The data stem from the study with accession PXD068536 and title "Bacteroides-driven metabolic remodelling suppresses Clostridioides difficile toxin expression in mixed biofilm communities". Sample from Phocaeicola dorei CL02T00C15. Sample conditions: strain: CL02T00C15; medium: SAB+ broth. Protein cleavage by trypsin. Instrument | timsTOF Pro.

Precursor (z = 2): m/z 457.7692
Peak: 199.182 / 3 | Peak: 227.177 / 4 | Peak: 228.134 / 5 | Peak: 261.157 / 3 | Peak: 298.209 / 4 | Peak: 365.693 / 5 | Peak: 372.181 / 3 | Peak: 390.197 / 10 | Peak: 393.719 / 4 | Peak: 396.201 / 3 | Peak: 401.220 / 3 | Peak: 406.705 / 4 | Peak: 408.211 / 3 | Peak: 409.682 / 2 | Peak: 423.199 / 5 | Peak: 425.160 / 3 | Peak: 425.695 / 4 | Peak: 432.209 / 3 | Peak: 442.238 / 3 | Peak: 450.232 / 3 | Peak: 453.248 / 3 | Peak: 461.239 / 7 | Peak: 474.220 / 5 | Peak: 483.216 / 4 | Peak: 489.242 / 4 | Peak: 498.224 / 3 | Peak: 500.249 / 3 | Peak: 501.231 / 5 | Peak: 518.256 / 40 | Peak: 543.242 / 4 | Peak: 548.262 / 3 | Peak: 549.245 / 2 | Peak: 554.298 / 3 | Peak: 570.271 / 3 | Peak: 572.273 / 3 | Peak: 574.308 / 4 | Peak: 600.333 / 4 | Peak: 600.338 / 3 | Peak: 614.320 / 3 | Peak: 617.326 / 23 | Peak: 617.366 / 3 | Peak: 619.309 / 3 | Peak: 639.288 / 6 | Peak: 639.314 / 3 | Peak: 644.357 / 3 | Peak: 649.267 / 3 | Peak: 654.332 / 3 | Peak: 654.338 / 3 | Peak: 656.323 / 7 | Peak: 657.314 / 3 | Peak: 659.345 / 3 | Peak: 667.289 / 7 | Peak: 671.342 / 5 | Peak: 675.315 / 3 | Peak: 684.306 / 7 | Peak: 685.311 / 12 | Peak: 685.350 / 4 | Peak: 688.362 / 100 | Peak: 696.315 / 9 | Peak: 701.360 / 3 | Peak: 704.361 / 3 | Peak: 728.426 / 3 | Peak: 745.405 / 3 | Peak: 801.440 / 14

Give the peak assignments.
  261.157 y2
  390.197 y3
  617.326 y5
  688.362 y6
  801.440 y7
  401.220 y7^2
  227.177 b2
  298.209 b3
  372.181 y3-H2O
  671.342 y6-NH3
  199.182 a2
  228.134 internal NL

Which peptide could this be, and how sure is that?
LIANLENK [firm]

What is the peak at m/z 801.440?
m/z 801.440, ion y7, the last 7 residues (IANLENK), charge 1+.

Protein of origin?
Phenylalanine--tRNA ligase beta subunit (pheT, A0AAE4LQN9), residues 807 to 814.

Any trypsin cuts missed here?
None present.

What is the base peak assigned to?
You are looking at y6 at m/z 688.362, which corresponds to the last 6 residues (ANLENK), charge 1+.